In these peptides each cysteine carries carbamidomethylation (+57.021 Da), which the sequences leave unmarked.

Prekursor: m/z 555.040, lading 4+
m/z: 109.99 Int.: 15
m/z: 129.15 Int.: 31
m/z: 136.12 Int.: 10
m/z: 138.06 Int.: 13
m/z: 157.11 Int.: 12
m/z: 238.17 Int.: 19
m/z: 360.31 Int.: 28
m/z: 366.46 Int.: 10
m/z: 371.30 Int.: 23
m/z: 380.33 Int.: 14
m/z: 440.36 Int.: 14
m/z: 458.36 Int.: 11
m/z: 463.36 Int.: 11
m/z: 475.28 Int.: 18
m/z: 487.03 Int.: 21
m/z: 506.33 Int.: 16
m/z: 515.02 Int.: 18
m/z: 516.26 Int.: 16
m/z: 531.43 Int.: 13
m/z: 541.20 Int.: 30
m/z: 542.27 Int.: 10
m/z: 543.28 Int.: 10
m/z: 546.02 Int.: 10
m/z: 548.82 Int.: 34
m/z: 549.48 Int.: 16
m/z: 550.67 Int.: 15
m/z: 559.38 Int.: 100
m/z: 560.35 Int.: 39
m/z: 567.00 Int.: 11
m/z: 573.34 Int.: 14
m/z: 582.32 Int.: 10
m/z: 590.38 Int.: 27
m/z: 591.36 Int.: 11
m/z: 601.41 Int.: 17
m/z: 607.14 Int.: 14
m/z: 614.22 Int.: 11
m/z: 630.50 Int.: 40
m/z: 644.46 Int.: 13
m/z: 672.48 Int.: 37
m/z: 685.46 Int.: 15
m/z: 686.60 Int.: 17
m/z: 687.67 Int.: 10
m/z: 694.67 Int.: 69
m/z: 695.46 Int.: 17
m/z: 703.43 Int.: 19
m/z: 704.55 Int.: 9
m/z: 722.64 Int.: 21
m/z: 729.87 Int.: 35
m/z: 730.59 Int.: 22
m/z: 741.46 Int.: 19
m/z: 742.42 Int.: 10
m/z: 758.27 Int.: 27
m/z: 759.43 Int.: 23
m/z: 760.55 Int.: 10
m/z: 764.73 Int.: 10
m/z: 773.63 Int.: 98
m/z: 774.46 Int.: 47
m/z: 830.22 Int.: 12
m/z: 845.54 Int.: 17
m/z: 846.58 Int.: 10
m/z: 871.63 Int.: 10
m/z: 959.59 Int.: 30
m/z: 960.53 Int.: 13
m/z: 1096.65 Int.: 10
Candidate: RTISTLSAGAYHNAAIDDKGR, very strong, 99%
Mods: none | Elemental formula: C93H153N31O32 | Theoretical neutral mass: 2216.1298 Da | Bond coverage: 15 of 20 | Precursor neutral mass: 2216.131 Da | Order not fixed by the main ion series: R1-I3, G9-A10, K19-R21
Matched peaks:
* 360.31 = y3
* 475.28 = y4
* 238.17 = y4^2
* 590.38 = y5
* 703.43 = y6
* 774.46 = y7
* 845.54 = y8
* 959.59 = y9
* 1096.65 = y10
* 548.82 = y10^2
* 630.50 = y11^2
* 694.67 = y13^2
* 729.87 = y14^2
* 773.63 = y15^2
* 830.22 = y16^2
* 371.30 = b3
* 458.36 = b4
* 559.38 = b5
* 672.48 = b6
* 380.33 = b7^2
* 722.64 = b14^2
* 758.27 = b15^2
* 573.34 = y5-NH3
* 440.36 = b4-H2O
* 741.46 = b7-H2O
* 129.15 = a1
* 644.46 = a6
* 685.46 = y6-H2O or y13-H2O^2
* 109.99 = H immonium
* 136.12 = Y immonium
* 560.35 = b5 M+1
* 591.36 = y5 M+1
* 704.55 = y6 M+1
* 846.58 = y8 M+1
* 960.53 = y9 M+1

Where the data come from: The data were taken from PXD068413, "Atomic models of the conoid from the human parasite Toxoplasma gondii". The sample is from Toxoplasma gondii. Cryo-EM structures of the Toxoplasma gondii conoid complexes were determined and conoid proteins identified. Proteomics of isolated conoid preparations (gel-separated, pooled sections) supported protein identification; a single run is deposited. For digestion, trypsin was used. The instrument in this experiment was Orbitrap Eclipse. The fragment scans are low resolution (about ±0.5 m/z).